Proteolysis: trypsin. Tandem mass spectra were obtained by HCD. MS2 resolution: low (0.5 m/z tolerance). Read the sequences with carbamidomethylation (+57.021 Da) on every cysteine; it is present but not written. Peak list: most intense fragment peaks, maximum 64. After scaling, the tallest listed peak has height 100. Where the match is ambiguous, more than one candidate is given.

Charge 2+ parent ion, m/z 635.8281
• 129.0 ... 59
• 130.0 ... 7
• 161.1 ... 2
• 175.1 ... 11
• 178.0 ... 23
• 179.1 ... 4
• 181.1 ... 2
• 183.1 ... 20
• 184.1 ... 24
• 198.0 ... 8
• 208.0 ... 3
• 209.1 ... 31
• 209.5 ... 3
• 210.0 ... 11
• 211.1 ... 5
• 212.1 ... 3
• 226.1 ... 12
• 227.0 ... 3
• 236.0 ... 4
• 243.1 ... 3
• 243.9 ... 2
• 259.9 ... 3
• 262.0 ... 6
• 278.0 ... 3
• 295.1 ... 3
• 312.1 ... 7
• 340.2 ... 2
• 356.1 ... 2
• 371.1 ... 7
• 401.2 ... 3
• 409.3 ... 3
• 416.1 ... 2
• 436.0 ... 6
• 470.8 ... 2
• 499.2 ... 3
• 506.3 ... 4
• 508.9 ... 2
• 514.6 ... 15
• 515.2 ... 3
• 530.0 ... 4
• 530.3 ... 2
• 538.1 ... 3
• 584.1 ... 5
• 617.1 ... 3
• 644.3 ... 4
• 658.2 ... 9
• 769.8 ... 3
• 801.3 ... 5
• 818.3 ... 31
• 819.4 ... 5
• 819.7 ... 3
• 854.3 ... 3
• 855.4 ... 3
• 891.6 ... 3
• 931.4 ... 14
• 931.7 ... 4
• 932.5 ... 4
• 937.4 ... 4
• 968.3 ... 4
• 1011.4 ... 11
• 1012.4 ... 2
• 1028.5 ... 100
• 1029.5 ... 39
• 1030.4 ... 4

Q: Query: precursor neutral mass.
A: 1269.642 Da [(m/z − 1.00728) × 2].

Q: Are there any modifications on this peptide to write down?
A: No, nothing to report.

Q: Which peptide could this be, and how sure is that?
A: NKPICQFAHR (high, 99%)

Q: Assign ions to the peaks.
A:
175.1  y1
226.1  b2-NH3
243.1  b2
295.1  y2-NH3
340.2  b3
514.6  y8²⁺
530.3  y4
658.2  y5
801.3  y6-NH3
818.3  y6
819.4  y6 13C
931.4  y7
1011.4  y8-NH3
1012.4  y8-NH3 13C
1028.5  y8
1029.5  y8 13C